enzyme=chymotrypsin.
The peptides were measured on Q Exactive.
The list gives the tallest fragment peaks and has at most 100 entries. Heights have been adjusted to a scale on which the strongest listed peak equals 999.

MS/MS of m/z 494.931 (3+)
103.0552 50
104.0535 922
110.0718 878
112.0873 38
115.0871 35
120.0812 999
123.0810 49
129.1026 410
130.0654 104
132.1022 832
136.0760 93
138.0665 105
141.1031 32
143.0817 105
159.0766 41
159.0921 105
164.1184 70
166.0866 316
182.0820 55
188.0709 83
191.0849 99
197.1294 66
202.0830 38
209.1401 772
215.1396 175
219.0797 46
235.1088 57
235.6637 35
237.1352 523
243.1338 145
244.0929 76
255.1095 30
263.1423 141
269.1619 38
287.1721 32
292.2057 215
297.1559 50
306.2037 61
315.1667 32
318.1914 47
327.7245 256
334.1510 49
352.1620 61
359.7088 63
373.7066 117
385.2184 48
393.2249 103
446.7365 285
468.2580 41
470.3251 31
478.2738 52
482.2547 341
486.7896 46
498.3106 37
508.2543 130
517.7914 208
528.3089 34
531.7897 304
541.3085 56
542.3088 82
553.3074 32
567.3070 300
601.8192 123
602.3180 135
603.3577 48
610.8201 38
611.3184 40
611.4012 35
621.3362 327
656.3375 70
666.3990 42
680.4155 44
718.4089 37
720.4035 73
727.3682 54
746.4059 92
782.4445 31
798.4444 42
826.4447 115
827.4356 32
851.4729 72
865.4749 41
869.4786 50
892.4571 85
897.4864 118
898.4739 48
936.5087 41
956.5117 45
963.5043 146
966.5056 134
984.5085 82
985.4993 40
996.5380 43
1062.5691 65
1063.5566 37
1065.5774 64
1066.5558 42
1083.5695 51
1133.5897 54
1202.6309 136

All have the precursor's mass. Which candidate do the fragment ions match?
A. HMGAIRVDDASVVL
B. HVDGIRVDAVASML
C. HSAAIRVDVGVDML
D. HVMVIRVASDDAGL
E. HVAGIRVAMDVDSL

Candidate B: HVDGIRVDAVASML. b and y ions matched: 1 for A, 12 for B, 4 for C, 2 for D and 4 for E.

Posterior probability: 0.99
Assigned peaks: 132.1022 y1+ | 263.1423 y2+ | 237.1352 b2+ | 352.1620 b3+ | 892.4571 b8+ | 446.7365 b8++ | 963.5043 b9+ | 482.2547 b9++ | 1062.5691 b10+ | 531.7897 b10++ | 567.3070 b11++ | 610.8201 b12++ | 334.1510 b3-H2O+ | 1202.6309 b12-H2O+ | 601.8192 b12-H2O++ | 209.1401 a2+ | 159.0766 internal AS | 191.0849 internal SM-CO | 219.0797 internal SM | 104.0535 Imm-M | 110.0718 Imm-H | 112.0873 Imm-R-NH3 | 602.3180 b12-H2O++ M+1 | 611.3184 b12++ M+1